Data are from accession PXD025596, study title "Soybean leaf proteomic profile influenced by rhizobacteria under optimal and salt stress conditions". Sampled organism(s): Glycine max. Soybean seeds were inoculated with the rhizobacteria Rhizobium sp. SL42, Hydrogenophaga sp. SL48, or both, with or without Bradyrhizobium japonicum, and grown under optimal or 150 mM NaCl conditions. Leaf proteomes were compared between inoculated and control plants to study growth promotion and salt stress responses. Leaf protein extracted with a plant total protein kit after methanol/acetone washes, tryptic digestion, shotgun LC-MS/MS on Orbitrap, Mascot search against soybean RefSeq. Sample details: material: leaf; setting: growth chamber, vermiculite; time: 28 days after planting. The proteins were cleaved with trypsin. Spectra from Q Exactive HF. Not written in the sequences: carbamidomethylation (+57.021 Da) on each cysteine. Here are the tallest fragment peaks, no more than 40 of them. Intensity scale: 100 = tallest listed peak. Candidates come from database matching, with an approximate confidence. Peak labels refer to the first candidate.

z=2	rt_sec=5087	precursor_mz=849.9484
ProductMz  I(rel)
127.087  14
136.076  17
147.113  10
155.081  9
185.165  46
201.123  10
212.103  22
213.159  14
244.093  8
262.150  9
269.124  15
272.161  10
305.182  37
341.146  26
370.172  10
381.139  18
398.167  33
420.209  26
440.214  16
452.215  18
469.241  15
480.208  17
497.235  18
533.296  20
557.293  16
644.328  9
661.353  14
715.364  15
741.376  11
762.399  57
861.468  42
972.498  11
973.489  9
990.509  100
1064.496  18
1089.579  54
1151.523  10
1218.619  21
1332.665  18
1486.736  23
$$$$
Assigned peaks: 147.113 [y1] | 305.182 [y3] | 420.209 [y4] | 533.296 [y5] | 661.353 [y6] | 762.399 [y7] | 861.468 [y8] | 990.509 [y9] | 1089.579 [y10] | 1218.619 [y11] | 1332.665 [y12] | 715.364 [y13(2+)] | 1486.736 [y14] | 213.159 [b2] | 644.328 [y6-NH3] | 972.498 [y9-H2O] | 973.489 [y9-NH3] | 185.165 [a2] | 127.087 [GP-CO internal] | 155.081 [GP internal] | 201.123 [VT internal] | 212.103 [PN internal] | 244.093 [NE internal] | 269.124 [GPN internal] | 341.146 [PNE internal] | 398.167 [GPNE internal] | 440.214 [PNEV internal]
First choice: IVGPNEVEVTQLDGTK
Reliability: 99%
Modified residues: none
Calculated mass: 1697.8836 Da
Bonds covered: 13 of 15
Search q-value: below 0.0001
Order not shown by the fragments: I1-V2, G14-T15